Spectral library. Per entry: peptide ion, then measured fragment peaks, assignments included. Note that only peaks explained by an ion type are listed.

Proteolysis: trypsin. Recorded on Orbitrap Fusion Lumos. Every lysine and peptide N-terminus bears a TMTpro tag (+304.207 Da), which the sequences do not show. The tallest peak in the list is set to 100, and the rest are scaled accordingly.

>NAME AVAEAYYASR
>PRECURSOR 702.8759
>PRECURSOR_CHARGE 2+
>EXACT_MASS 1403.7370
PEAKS
136.075, 50.2 <Y immonium>; 175.119, 43.9 <y1>; 245.124, 26.0 <y2-17>; 262.151, 10.1 <y2>; 272.123, 5.5 <AEA internal>; 305.214, 11.8 <tag ion>; 316.161, 14.4 <y3-17>; 333.187, 15.4 <y3>; 348.256, 17.7 <a1>; 371.192, 5.9 <VAEA internal>;
376.252, 72.9 <b1>; 398.171, 9.1 <AYY internal>; 435.186, 9.0 <AEAY internal>; 447.326, 6.7 <a2>; 475.320, 38.7 <b2>; 479.226, 12.0 <y4-17>; 496.250, 15.3 <y4>; 546.356, 25.3 <b3>; 659.313, 17.1 <y5>; 675.400, 62.4 <b4>;
693.871, 18.9 <precursor-18^2+>; 730.350, 100.0 <y6>; 746.437, 98.5 <b5>; 859.394, 20.4 <y7>; 881.503, 11.2 <a6>; 909.499, 71.6 <b6>; 930.430, 51.1 <y8>; 1029.498, 61.8 <y9>; 1072.561, 16.5 <b7>; 1143.601, 9.5 <b8>
Confidence: very strong, 99%

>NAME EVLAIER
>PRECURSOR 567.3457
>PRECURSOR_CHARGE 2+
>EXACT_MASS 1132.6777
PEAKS
175.119, 91.2 <y1>; 284.197, 6.2 <VLA internal>; 287.135, 15.3 <y2-17>; 298.212, 3.0 <LAI internal>; 304.161, 12.1 <y2>; 305.214, 6.6 <tag ion>; 400.219, 11.8 <y3-17>; 406.263, 6.2 <a1>; 417.245, 7.8 <y3>; 434.257, 29.6 <b1>;
488.280, 14.3 <y4>; 505.329, 5.0 <a2>; 533.326, 50.1 <b2>; 558.342, 6.2 <precursor-18^2+>; 601.367, 14.6 <y5>; 618.414, 4.5 <a3>; 646.410, 58.1 <b3>; 683.405, 3.0 <y6-17>; 689.456, 6.3 <a4>; 700.435, 54.9 <y6>;
717.447, 100.0 <b4>; 830.531, 23.2 <b5>
Confidence: very strong, 99%

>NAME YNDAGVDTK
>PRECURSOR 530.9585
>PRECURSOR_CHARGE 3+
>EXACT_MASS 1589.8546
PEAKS
305.214, 20.7 <tag ion>; 325.195, 5.0 <y3-18^2+>; 451.320, 100.0 <y1>; 468.277, 16.9 <b1>; 552.368, 31.2 <y2>; 582.319, 15.1 <b2>; 649.384, 15.2 <y3-18>; 667.395, 50.4 <y3>; 697.347, 67.5 <b3>; 768.382, 24.0 <b4>;
808.383, 3.8 <b5-17>; 825.405, 75.7 <b5>
Confidence: very strong, 99%